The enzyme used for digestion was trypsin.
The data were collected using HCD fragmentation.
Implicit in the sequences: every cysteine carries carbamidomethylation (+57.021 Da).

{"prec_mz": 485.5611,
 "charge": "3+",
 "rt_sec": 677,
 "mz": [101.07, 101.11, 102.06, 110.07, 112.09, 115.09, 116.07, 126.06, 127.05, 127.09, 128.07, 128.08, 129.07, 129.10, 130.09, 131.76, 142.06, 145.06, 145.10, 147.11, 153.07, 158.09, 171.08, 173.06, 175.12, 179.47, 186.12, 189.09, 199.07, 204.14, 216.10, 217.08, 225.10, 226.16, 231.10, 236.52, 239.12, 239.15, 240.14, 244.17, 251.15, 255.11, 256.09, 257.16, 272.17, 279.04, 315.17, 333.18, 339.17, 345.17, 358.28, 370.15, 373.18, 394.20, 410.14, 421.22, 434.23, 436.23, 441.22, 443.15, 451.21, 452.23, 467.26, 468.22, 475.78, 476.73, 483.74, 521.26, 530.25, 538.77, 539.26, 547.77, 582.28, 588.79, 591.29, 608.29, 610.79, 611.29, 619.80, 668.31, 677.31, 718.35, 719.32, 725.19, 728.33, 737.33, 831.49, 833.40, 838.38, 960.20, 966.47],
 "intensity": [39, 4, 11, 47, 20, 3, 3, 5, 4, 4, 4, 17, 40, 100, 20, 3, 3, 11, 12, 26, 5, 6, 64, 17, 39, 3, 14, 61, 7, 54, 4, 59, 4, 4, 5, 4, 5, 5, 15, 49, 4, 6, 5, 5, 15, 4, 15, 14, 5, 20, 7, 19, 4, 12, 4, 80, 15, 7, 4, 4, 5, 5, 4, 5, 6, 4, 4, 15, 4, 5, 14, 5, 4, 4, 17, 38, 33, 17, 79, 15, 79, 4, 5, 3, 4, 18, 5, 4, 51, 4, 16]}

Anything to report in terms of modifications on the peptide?
No, none.

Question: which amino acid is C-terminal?
It is lysine (K).

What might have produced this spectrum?
TDGSQKTESSTEGK
Assignment confidence: confident
Alternatives: n/a

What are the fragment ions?
m/z 129.10: y1-H2O
m/z 677.31: y13++
m/z 619.80: y12++
m/z 189.09: a2
m/z 217.08: b2
m/z 204.14: y2
m/z 838.38: y8
m/z 101.07: imm(Q)
m/z 608.29: y6
m/z 610.79: y12-H2O++
m/z 147.11: y1
m/z 130.09: y1-NH3
m/z 737.33: y7
m/z 173.06: internal DG
m/z 611.29: y12-NH3++
m/z 591.29: y11++
m/z 966.47: y9
m/z 668.31: y13-H2O++
m/z 521.26: y5
m/z 315.17: y3-H2O
m/z 434.23: y4
m/z 186.12: y2-H2O
m/z 333.18: y3
m/z 539.26: y10-NH3++
m/z 145.06: internal GS
m/z 102.06: imm(E)
m/z 199.07: b2-H2O
m/z 257.16: internal QK
m/z 547.77: y10++
m/z 719.32: y7-H2O
m/z 538.77: y10-H2O++
m/z 231.10: internal TE
m/z 256.09: b3-H2O
m/z 483.74: y9++
m/z 101.11: imm(K)
m/z 582.28: y11-H2O++
m/z 216.10: internal SQ
m/z 718.35: b7
m/z 127.05: internal GS-H2O

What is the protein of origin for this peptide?
Matrin-3 (MATR3, P43243), residues 612 to 625.

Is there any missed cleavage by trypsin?
Yes; the enzyme missed 1, after K6.

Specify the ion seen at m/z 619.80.
Peak at m/z 619.80, assigned y12++: the last 12 residues (GSQKTESSTEGK), charge 2+.